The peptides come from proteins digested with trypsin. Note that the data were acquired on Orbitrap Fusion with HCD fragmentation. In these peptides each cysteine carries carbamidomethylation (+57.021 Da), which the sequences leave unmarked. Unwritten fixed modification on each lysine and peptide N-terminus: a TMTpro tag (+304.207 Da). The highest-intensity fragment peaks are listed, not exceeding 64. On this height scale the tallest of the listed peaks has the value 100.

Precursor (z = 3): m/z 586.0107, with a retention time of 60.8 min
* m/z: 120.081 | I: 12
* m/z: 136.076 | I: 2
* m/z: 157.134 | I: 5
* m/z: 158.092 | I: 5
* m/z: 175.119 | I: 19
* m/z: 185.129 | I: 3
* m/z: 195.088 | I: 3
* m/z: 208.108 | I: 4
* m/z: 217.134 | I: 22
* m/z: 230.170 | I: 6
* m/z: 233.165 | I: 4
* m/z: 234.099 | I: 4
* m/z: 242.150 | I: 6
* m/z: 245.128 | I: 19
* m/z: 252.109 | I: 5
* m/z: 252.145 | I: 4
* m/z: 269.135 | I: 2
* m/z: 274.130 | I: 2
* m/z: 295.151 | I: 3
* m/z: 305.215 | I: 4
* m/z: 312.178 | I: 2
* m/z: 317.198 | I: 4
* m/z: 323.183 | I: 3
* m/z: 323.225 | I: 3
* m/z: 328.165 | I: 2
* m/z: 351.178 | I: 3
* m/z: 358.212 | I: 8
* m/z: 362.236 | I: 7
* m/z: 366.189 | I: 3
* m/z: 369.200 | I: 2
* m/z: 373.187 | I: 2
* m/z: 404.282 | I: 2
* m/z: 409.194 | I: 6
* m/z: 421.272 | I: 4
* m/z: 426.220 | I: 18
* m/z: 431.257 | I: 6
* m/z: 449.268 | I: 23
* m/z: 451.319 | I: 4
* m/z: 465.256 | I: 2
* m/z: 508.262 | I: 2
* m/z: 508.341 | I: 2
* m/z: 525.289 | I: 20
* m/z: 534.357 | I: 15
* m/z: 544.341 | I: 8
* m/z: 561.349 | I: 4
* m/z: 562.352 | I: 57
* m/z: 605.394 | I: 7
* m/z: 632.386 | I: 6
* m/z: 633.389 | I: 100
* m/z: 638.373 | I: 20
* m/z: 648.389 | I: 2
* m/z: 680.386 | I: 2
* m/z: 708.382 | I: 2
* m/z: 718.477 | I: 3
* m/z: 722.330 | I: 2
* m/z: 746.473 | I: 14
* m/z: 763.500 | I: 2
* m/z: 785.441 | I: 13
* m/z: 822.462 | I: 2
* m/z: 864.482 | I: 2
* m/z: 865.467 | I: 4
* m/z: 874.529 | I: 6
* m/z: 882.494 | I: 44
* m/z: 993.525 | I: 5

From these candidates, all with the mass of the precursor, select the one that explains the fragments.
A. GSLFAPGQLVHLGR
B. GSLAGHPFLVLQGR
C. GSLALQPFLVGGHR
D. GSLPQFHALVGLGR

Choice C (GSLALQPFLVGGHR). Matched b and y fragment ions: 4 for A, 5 for B, 14 for C and 4 for D.

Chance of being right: 0.99
Explained peaks:
b4	633.389
b3	562.352
y8	882.494
b2	449.268
int. PF-CO	217.134
y5	525.289
y6	638.373
int. PF	245.128
y1	175.119
y4	426.220
a3	534.357
b5	746.473
y7	785.441
imm. F	120.081
b3-H2O	544.341
int. PFL	358.212
b1	362.236
a4	605.394
int. LQ	242.150
b2-H2O	431.257
y4-NH3	409.194
b6	874.529
int. LA-CO	157.134
y1-NH3	158.092
y9-NH3	993.525
int. GGH	252.109
tag ion	305.215
a2	421.272
y8-NH3	865.467
a5	718.477
int. LA	185.129
int. VGGH	351.178
y2-NH3	295.151
int. GH	195.088
y2	312.178
y5-NH3	508.262
y3	369.200
int. QPF	373.187